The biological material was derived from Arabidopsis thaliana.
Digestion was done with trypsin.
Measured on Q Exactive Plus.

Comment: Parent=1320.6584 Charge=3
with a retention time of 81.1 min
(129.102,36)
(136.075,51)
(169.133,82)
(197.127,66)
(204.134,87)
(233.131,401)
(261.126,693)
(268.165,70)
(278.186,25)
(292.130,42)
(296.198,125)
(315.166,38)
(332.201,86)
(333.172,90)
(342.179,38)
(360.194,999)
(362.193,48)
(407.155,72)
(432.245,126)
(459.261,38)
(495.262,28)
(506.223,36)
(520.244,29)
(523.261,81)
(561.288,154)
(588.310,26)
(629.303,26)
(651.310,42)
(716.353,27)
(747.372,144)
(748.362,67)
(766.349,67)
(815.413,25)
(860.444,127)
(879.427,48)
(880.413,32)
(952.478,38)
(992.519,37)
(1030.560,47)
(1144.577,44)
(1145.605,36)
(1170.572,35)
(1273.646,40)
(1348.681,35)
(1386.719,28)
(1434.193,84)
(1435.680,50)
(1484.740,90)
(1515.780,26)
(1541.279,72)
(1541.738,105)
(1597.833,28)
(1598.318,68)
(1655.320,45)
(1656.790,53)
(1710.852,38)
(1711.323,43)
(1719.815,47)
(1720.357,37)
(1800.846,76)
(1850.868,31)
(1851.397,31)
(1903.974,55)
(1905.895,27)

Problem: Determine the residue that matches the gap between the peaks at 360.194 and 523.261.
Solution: The gap is 163.067, which matches tyrosine (Y), residue mass 163.063.

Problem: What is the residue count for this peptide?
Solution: The peptide is 34 residues long.

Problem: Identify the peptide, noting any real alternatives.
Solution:
- M(+15.99)LVYQDLLTGDELLSDSFPYKEIENGILWEVEGK | confident

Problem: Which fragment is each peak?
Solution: b3 360.194; b2 261.126; a2 233.131; y5 561.288; y6 747.372; y7 860.444; y4 432.245; b3-CH4SO 296.198; b27-H2O²⁺ 1541.738; y3 333.172; y26²⁺ 1484.740; y2 204.134; a3 332.201; y25²⁺ 1434.193; b4 523.261; int(YQD) 407.155; y27²⁺ 1541.279; b28-H2O²⁺ 1598.318; b6 766.349; b2-CH4SO 197.127; y16 1903.974; Y immonium 136.075; b7 879.427; y9 1030.560; y29²⁺ 1655.320; int(YQ) 292.130; b5 651.310; y11 1273.646; y3-H2O 315.166; y30-NH3²⁺ 1710.852; b3-H2O 342.179; b4-CH4SO 459.261; y16²⁺ 952.478; b8 992.519; y1-H2O 129.102; int(VYQD) 506.223; y20²⁺ 1170.572; int(YQDL) 520.244; a4 495.262; y28²⁺ 1597.833; y12 1386.719; y13 1515.780

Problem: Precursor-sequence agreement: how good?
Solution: Against the calculated m/z of 1320.6552, the error is +2.4 ppm.

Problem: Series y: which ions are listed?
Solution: y2, y3, y4, y5, y6, y7, y9, y11, y12, y13, y16, y20, y25, y26, y27, y28 and y29.

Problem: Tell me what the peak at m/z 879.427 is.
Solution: You are looking at b7 at m/z 879.427, which corresponds to the first 7 residues (MLVYQDL), charge 1+.